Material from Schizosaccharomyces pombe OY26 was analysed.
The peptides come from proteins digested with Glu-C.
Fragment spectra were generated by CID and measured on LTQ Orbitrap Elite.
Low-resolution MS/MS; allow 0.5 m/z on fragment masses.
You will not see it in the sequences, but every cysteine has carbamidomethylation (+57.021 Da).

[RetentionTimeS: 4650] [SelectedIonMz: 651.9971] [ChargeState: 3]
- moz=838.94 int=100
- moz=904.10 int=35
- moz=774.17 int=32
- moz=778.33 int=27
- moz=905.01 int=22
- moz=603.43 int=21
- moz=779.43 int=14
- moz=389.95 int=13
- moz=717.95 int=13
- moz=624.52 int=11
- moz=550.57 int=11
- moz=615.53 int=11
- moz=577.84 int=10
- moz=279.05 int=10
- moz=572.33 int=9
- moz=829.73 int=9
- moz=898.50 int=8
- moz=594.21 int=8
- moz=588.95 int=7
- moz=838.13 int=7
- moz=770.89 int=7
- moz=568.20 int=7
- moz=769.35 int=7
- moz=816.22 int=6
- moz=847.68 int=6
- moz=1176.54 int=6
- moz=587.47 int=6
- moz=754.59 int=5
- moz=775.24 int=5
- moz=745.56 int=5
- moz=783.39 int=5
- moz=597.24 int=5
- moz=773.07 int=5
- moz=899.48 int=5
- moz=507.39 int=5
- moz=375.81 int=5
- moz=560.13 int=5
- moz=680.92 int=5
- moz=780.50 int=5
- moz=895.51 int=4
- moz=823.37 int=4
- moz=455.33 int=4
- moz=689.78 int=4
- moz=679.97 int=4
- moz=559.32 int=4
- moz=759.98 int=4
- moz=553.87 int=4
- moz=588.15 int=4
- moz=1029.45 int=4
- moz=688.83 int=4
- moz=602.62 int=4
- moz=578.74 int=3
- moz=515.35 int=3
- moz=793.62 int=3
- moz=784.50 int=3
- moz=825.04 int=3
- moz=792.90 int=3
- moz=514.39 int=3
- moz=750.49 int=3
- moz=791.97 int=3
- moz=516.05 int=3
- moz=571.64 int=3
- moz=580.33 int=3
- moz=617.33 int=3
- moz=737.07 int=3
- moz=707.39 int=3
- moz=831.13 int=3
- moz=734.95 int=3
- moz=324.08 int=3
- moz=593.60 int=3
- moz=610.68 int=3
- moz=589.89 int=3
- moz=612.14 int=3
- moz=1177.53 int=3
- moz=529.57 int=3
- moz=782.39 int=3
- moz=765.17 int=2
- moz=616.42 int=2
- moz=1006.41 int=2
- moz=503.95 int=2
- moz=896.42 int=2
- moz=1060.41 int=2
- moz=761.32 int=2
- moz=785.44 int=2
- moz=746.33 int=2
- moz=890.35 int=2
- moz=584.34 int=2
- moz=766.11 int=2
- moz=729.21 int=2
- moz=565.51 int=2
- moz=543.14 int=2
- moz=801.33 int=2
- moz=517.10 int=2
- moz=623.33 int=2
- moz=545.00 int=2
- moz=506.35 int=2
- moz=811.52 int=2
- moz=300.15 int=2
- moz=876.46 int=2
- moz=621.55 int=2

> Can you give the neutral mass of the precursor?
1952.969 Da, from (m/z − 1.00728) × 3.

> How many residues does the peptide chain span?
Peptide length = 15 residues.

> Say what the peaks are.
279.05: y2 +ME
707.39: y5 +WIE
1176.54: y9
324.08: b2 +YC
778.33: b6
389.95: b6(2+)
1006.41: b8 +PM
624.52: b10(2+) +KI
774.17: b12(2+) +WI
838.94: b13(2+) +E
904.10: b14(2+) +M
615.53: b10-H2O(2+)
829.73: b13-H2O(2+)
779.43: b6+i
1177.53: y9+i

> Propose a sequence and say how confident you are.
YCKRAVPMKIWIEME
Estimated confidence: very high, 98%

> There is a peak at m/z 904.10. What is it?
Identity of m/z 904.10: b14(2+) - the first 14 residues (YCKRAVPMKIWIEM), charge 2+.

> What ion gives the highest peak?
Assignment for m/z 838.94: b13(2+), i.e. the first 13 residues (YCKRAVPMKIWIE), charge 2+.

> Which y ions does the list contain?
y2, y5 and y9.